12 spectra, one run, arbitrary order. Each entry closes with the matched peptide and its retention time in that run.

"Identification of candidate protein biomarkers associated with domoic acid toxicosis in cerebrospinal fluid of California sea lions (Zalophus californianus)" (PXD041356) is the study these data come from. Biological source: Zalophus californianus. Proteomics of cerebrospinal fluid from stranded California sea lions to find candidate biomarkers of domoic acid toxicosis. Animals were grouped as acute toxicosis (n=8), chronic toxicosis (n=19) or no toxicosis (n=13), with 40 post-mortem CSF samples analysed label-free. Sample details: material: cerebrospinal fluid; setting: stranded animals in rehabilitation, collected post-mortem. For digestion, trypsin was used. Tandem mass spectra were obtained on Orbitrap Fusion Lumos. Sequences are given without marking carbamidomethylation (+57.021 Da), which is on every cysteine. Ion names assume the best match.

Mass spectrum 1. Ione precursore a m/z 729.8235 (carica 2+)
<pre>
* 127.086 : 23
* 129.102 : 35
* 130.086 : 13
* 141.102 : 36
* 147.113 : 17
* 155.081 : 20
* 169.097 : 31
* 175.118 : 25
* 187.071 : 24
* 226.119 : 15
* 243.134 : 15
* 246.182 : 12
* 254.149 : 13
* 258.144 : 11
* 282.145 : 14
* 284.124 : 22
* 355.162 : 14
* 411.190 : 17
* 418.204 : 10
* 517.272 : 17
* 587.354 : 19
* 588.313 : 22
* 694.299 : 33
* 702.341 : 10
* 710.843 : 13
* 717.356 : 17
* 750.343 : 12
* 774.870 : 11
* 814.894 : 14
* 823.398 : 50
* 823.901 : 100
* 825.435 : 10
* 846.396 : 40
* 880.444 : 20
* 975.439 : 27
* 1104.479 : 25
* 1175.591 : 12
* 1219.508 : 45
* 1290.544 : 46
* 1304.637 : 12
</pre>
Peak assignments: 1290.544 [y11]; 1219.508 [y10]; 846.396 [y7]; 141.102 [a2]; 694.299 [y12^2+]; 169.097 [b2]; 975.439 [y8]; 175.118 [y1]; 1104.479 [y9]; 187.071 [int(AD)]; 588.313 [y5]; 284.124 [int(PAD)]; 517.272 [y4]; 717.356 [y6]; 355.162 [b4]; 418.204 [y3]
Rank 1: APADEEEEAVQDR [0.99]
RT (min): 31.5

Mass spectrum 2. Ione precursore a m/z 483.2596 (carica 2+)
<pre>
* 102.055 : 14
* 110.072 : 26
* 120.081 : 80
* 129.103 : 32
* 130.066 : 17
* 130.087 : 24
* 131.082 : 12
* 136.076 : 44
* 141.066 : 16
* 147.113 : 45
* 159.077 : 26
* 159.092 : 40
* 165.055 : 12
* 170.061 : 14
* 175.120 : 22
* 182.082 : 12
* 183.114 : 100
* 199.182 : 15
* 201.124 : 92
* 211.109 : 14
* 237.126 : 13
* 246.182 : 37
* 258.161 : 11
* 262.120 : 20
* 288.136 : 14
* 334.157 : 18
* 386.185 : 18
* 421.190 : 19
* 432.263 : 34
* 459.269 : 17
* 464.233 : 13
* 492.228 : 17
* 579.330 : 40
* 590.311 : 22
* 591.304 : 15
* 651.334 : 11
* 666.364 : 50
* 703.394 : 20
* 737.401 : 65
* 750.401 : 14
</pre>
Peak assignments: 201.124 [a2]; 120.081 [Imm-F]; 737.401 [y6]; 666.364 [y5]; 147.113 [y1]; 159.092 [Imm-W]; 579.330 [y4]; 246.182 [y2]; 432.263 [y3]; 129.103 [y1-H2O]; 159.077 [int(AS)]; 130.087 [y1-NH3]; 421.190 [int(SFW)]; 334.157 [int(FW)]; 492.228 [int(ASFW)]; 141.066 [int(AS-H2O)]; 211.109 [b2-H2O]; 102.055 [a1]; 131.082 [int(AS-CO)]
Rank 1: EVASFWVK [0.99]
RT (min): 52.9

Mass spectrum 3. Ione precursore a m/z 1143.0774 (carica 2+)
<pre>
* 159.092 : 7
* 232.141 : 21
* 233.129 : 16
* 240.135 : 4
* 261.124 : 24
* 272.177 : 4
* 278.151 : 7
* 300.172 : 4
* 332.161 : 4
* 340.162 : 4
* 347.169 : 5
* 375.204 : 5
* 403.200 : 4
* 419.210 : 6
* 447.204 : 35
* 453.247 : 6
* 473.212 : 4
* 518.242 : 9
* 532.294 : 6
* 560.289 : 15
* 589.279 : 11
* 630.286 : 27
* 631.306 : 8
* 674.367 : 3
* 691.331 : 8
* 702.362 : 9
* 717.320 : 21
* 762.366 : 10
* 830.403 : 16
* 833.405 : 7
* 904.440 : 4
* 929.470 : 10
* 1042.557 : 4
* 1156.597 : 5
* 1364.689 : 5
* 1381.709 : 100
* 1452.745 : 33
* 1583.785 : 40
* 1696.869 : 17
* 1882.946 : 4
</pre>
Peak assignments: 1381.709 [y13]; 1583.785 [y15]; 447.204 [int(PYW)]; 1452.745 [y14]; 630.286 [y6]; 261.124 [int(PY)]; 717.320 [y7]; 232.141 [y2]; 1696.869 [y16]; 830.403 [y8]; 233.129 [int(PY-CO)]; 560.289 [int(PYWI)]; 589.279 [b5]; 929.470 [y9]; 762.366 [int(PYWIMA)]; 702.362 [b6]; 518.242 [int(APYW)]; 691.331 [int(PYWIM)]; 833.405 [b7]; 159.092 [Imm-W]; 453.247 [int(PQNL)]; 1156.597 [y11]; 1364.689 [y13-NH3]; 347.169 [y3]; 375.204 [a4]; 1042.557 [y10]; 272.177 [int(WI-CO)]; 240.135 [b3]; 332.161 [int(APY)]; 403.200 [b4]; 300.172 [int(WI)]; 340.162 [int(PQN)]; 1882.946 [y17]; 904.440 [b8]; 674.367 [a6]
Rank 1: AAPYWIMAPQNLVLSPGEDGR [0.99]
RT (min): 73.2

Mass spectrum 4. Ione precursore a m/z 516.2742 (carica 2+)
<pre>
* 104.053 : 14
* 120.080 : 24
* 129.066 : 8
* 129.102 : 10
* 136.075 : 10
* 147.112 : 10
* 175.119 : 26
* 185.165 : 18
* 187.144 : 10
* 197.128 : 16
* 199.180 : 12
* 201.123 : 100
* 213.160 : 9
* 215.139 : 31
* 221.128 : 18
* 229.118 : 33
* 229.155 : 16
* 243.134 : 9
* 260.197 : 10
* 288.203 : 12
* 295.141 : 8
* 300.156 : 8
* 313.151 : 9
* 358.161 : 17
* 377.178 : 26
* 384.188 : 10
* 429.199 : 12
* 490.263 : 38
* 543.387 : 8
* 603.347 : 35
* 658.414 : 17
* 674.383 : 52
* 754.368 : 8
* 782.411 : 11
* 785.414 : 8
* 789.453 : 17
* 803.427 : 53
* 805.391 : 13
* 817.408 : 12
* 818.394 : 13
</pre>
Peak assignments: 201.123 [a2]; 803.427 [y7]; 674.383 [y6]; 490.263 [y4]; 603.347 [y5]; 229.118 [b2]; 215.139 [int(LE-CO)]; 377.178 [y3]; 175.119 [y1]; 358.161 [b3]; 429.199 [b4]; 243.134 [int(LE)]; 785.414 [y7-H2O]
Rank 1: DLEALISDR [0.99]
RT (min): 60.8

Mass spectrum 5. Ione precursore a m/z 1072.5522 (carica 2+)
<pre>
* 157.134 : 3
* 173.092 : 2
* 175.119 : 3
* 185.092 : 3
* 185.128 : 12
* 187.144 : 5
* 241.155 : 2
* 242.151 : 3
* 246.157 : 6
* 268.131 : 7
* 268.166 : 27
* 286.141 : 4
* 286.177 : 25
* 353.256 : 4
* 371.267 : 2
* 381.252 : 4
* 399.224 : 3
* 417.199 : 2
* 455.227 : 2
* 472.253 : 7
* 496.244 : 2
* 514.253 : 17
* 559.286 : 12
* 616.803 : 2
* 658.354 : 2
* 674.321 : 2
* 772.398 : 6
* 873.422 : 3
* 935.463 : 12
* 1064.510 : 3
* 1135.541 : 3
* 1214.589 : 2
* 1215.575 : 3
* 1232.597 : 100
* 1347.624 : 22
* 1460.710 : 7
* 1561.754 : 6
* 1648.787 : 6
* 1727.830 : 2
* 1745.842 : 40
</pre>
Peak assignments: 1232.597 [y11]; 1745.842 [y16]; 268.166 [b3-H2O]; 286.177 [b3]; 1347.624 [y12]; 514.253 [int(PSTLD)]; 559.286 [y5]; 935.463 [y8]; 185.128 [b2]; 1460.710 [y13]; 472.253 [y4]; 268.131 [int(PST-H2O)]; 246.157 [y2]; 1648.787 [y15]; 772.398 [y7]; 1561.754 [y14]; 381.252 [b4-H2O]; 286.141 [int(PST)]; 1064.510 [y9]; 185.092 [int(PS)]; 175.119 [y1]; 1215.575 [y11-NH3]; 1135.541 [y10]; 399.224 [int(TLPS)]; 157.134 [a2]; 873.422 [y16^2+]; 658.354 [y6]; 616.803 [y11^2+]; 1727.830 [y16-H2O]; 417.199 [int(STLD)]; 674.321 [y12^2+]; 173.092 [int(AT)]; 455.227 [y4-NH3]; 1214.589 [y11-H2O]
Rank 1: LATLPSTLDPAEYNVSPEAR [0.99]
RT (min): 65.3

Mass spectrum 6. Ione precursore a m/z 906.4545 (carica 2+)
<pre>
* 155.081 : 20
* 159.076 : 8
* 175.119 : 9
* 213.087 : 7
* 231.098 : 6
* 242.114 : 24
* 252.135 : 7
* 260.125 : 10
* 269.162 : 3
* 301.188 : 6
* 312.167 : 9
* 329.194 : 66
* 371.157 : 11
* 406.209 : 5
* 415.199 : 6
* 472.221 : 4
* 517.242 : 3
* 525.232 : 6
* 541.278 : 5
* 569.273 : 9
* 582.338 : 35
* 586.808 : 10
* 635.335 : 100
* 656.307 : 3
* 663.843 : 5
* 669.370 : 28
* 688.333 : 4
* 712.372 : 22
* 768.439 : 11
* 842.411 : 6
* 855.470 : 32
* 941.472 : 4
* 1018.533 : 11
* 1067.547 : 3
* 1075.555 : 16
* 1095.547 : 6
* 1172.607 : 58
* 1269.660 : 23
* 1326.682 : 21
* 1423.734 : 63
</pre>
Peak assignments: 635.335 [y13^2+]; 329.194 [y3]; 1423.734 [y15]; 1172.607 [y12]; 582.338 [y6]; 855.470 [y9]; 669.370 [y7]; 242.114 [b3-H2O]; 1269.660 [y13]; 712.372 [y15^2+]; 1326.682 [y14]; 155.081 [int(PG)]; 1075.555 [y11]; 1018.533 [y10]; 371.157 [b4-H2O]; 768.439 [y8]; 260.125 [b3]; 586.808 [y12^2+]; 312.167 [y3-NH3]; 569.273 [int(PGPPGY)]; 175.119 [y1]; 159.076 [b2]; 252.135 [int(PGP)]; 213.087 [int(TE-H2O)]; 231.098 [int(TE)]; 525.232 [b6-H2O]; 415.199 [int(PPGY)]; 406.209 [int(PGPPG)]; 663.843 [y14^2+]
Rank 1: SATEPGPPGYSVSPGVPGR [0.99]
RT (min): 46.8

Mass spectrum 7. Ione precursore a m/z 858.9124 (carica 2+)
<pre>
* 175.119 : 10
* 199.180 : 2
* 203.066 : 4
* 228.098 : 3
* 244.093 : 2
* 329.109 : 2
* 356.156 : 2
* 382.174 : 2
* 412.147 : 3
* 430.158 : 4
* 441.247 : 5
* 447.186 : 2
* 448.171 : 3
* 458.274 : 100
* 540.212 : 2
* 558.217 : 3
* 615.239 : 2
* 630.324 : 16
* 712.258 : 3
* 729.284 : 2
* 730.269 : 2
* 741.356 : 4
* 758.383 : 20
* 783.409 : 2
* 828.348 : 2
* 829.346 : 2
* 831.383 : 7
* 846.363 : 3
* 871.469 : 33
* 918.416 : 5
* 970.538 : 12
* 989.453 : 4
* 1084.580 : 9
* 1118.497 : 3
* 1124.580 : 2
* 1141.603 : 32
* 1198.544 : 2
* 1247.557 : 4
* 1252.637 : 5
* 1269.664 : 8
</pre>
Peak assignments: 458.274 [y4]; 871.469 [y8]; 1141.603 [y11]; 758.383 [y7]; 630.324 [y6]; 970.538 [y9]; 175.119 [y1]; 1084.580 [y10]; 1269.664 [y12]; 441.247 [y4-NH3]; 1252.637 [y12-NH3]; 430.158 [b5-H2O]; 203.066 [b2]; 741.356 [y7-NH3]; 558.217 [b6-H2O]; 846.363 [b9]; 448.171 [b5]; 1124.580 [y11-NH3]; 329.109 [b4-H2O]; 729.284 [b8-H2O]; 828.348 [b9-H2O]; 615.239 [b7-H2O]; 730.269 [b8-NH3]
Rank 1: SDSGTQGNVLQGDPSVR [0.99]
Looks chimeric with: ILNEEEASPQGQMDR (2+), giving 831.383 [y7]; 918.416 [y8]; 989.453 [y9]; 1118.497 [y10]
RT (min): 38.8

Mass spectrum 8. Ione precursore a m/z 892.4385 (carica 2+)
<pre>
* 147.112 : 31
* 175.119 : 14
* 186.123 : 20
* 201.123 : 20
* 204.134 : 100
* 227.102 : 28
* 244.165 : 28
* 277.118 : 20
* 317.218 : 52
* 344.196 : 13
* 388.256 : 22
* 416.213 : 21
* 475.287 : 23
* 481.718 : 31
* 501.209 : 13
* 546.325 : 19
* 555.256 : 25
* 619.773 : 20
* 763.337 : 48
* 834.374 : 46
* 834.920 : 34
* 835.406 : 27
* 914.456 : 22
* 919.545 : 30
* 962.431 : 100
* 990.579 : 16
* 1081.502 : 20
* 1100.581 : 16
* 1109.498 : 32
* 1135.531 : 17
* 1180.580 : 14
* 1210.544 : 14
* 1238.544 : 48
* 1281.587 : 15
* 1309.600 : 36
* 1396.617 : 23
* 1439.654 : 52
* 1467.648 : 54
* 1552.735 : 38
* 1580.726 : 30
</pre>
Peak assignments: 204.134 [y2]; 962.431 [b9]; 1467.648 [b14]; 317.218 [y3]; 1439.654 [a14]; 1238.544 [b11]; 763.337 [b7]; 834.374 [b8]; 1552.735 [a15]; 834.920 [y16^2+]; 1109.498 [b10]; 481.718 [b9^2+]; 147.112 [y1]; 1580.726 [b15]; 555.256 [b10^2+]; 475.287 [y5]; 1396.617 [b13]; 388.256 [y4]; 277.118 [int(FE)]; 186.123 [y2-H2O]; 1081.502 [a10]; 619.773 [b11^2+]; 546.325 [y6]; 1210.544 [a11]; 501.209 [b5]
Rank 1: DGGRDYVAQFEASALGK [0.99]
RT (min): 61.6

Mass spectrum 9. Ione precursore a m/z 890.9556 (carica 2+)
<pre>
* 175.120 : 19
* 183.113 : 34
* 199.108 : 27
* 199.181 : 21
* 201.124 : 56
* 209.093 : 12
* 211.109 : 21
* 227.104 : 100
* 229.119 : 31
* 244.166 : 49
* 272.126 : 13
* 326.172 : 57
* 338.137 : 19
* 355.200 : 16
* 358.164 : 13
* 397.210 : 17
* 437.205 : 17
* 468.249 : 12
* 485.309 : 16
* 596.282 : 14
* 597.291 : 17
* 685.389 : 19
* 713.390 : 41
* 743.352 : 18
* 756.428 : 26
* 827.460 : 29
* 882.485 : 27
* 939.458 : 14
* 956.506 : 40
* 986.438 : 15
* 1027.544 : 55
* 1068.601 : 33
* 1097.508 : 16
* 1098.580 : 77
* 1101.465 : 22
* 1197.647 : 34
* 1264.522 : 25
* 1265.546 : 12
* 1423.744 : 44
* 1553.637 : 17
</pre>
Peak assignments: 227.104 [int(EP)]; 1098.580 [y11]; 326.172 [int(VEP)]; 201.124 [a2]; 1027.544 [y10]; 244.166 [y2]; 1423.744 [y14]; 956.506 [y9]; 1197.647 [y12]; 229.119 [b2]; 827.460 [y8]; 199.108 [int(EP-CO)]; 756.428 [y7]; 211.109 [b2-H2O]; 685.389 [y6]; 397.210 [int(PEVA)]; 437.205 [b4-H2O]; 597.291 [int(PEVAAE)]; 355.200 [y3-NH3]; 485.309 [y4]; 272.126 [int(AAE)]; 358.164 [b3]; 209.093 [int(EP-H2O)]; 468.249 [int(ELQP)]
Rank 1: EVEPEVAAEAAAELQPK [0.99]
RT (min): 61.4

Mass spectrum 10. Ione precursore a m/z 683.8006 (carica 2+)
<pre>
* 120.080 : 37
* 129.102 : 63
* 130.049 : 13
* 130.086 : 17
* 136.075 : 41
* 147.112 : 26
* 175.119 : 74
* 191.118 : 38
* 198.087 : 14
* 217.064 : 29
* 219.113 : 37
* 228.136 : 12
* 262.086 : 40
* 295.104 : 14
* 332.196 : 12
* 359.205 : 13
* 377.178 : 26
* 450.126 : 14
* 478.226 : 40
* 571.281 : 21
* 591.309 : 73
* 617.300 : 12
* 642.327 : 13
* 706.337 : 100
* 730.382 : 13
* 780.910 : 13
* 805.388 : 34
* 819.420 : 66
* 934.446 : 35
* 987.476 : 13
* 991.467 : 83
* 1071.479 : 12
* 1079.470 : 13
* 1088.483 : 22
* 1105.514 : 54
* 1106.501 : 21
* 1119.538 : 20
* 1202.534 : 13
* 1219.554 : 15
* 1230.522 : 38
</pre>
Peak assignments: 706.337 [y6]; 991.467 [y9]; 175.119 [y1]; 591.309 [y5]; 819.420 [y7]; 1105.514 [y10]; 262.086 [b2]; 478.226 [y4]; 934.446 [y8]; 377.178 [y3]; 1088.483 [y10-NH3]; 1219.554 [y11]; 198.087 [b2-CH4SO]; 1202.534 [y11-NH3]
Rank 1: M[Oxidation]NNGDIDLTSDR [0.99]
RT (min): 36.0

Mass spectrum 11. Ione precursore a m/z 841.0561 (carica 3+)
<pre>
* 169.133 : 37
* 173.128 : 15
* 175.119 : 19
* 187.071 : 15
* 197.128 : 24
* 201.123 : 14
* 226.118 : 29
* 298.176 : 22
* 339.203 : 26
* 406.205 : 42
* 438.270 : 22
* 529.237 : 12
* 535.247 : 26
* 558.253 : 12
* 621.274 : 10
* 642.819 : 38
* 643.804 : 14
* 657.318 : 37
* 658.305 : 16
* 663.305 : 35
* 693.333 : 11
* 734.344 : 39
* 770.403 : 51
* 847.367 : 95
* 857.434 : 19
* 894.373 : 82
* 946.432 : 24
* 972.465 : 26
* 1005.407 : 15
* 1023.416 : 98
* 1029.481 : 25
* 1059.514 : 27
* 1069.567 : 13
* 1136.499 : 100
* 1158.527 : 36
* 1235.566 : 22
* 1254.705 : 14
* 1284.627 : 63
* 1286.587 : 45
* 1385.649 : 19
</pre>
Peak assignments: 1136.499 [y10]; 1023.416 [y9]; 894.373 [y8]; 770.403 [b7]; 1286.587 [b12]; 406.205 [y4]; 734.344 [y7]; 657.318 [b6]; 1158.527 [b11]; 663.305 [y6]; 972.465 [b9]; 535.247 [y5]; 1029.481 [b10]; 1235.566 [y11]; 857.434 [b8]; 1385.649 [b13]; 175.119 [y1]; 187.071 [int(GE)]; 1005.407 [y9-H2O]; 643.804 [b12^2+]; 558.253 [b5]; 693.333 [b13^2+]
Rank 1: KGEQDVLSDGEQVLECAQEGSSR [0.99]
Looks chimeric with: SLPVPQLVPETEDEK (2+), giving 201.123 [b2]; 298.176 [b3]; 621.274 [y5]; 847.367 [y7]; 946.432 [y8]; 1059.514 [y9]; 1284.627 [y11]
RT (min): 60.5

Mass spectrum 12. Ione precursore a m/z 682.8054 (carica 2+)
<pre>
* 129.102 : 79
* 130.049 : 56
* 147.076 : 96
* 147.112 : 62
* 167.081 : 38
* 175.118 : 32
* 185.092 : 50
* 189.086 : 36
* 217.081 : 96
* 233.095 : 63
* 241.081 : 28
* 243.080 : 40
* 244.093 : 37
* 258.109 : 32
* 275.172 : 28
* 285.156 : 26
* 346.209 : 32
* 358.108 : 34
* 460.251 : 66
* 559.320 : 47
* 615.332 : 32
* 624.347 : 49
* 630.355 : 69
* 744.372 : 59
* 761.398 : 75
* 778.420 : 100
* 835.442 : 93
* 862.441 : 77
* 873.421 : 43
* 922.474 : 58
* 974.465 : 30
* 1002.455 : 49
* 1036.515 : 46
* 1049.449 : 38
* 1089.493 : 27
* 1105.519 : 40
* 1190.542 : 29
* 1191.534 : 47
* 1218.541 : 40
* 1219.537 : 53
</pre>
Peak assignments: 147.076 [y1]; 744.372 [b6]; 130.049 [y1-NH3]; 1219.537 [b10 13C]; 1002.455 [b8]; 873.421 [b7]; 1218.541 [b10]; 258.109 [y2-H2O]; 615.332 [b5]; 974.465 [a8]; 1190.542 [a10]; 1089.493 [b9]
Rank 1: RVEVMEEESEQ [0.99]
Looks chimeric with: EMDQTMAVNAQK (2+), giving 147.112 [y1]; 275.172 [y2]; 346.209 [y3]; 460.251 [y4]; 559.320 [y5]; 761.398 [y7]
RT (min): 32.8